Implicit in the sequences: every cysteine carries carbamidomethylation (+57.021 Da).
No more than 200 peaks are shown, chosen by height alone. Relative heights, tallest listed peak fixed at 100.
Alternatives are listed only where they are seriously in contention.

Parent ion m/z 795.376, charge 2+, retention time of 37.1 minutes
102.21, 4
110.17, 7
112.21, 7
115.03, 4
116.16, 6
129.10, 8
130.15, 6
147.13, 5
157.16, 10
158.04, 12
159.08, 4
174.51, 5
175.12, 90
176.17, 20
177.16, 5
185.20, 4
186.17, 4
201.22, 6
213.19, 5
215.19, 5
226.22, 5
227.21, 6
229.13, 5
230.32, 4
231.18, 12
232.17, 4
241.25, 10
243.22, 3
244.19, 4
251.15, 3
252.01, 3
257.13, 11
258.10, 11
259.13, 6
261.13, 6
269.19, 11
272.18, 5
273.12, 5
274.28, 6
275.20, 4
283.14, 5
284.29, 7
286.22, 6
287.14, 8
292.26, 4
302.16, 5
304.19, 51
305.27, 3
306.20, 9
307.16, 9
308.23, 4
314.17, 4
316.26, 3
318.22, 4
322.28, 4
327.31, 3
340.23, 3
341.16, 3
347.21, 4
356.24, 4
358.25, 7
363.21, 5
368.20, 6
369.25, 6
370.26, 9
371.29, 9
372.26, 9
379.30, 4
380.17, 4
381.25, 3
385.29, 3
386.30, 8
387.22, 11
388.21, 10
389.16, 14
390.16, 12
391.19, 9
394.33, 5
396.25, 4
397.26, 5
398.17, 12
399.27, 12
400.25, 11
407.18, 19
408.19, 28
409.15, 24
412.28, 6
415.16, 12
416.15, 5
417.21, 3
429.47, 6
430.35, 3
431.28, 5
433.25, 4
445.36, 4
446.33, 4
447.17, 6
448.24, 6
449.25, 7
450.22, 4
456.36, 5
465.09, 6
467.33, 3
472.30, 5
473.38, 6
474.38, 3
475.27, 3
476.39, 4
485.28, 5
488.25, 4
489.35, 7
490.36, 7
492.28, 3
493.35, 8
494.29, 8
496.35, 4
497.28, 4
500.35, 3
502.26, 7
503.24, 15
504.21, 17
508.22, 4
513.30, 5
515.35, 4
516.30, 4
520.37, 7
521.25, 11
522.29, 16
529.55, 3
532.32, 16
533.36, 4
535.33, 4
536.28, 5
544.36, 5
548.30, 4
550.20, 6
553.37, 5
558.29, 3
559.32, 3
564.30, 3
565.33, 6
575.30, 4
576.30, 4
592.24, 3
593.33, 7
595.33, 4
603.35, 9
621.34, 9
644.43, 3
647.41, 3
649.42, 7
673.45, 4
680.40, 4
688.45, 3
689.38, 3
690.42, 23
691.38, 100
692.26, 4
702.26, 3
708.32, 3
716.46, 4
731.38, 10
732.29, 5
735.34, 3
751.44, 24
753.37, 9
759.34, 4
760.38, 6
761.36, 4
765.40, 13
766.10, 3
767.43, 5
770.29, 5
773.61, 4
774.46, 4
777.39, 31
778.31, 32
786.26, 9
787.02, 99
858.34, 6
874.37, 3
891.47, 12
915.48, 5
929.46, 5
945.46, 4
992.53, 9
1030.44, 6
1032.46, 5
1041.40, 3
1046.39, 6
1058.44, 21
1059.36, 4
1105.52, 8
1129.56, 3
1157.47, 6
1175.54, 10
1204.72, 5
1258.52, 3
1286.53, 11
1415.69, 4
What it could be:
1) REEE(+14.02)SAAAAEVEER 65%
2) none of these 35%
Peak assignments: {"129.10": "a1", "157.16": "y1-H2O", "158.04": "y1-NH3", "175.12": "y1", "269.19": "b2-NH3", "287.14": "y2-NH3", "304.19": "y2", "387.22": "a3", "397.26": "b3-H2O", "398.17": "b3-NH3", "415.16": "b3", "433.25": "y3", "532.32": "y4", "533.36": "y4 iso1", "558.29": "b4", "770.29": "b7-NH3", "858.34": "b8", "929.46": "b9", "945.46": "y9", "1032.46": "y10", "1041.40": "b10-NH3", "1058.44": "b10", "1059.36": "b10 iso1", "1175.54": "y11", "1286.53": "b12"}

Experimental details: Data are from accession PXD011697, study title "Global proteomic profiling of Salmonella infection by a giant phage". Derived from Salmonella phage SPN3US. The study asks whether mass spectrometry can characterise the proteome of the giant Salmonella phage SPN3US during liquid infection of Salmonella Typhimurium. Cultures were infected with phage or mock-infected with buffer and sampled at several time points after infection. Whole-cell proteins were separated by SDS-PAGE and each lane was cut into slices for LC-MS/MS. Experimental condition: material: cells; medium: M9CA medium with glucose. Peptides were produced with trypsin as the protease. The instrument was Orbitrap Fusion Lumos. Fragment masses are of low resolution, good to about 0.5 m/z.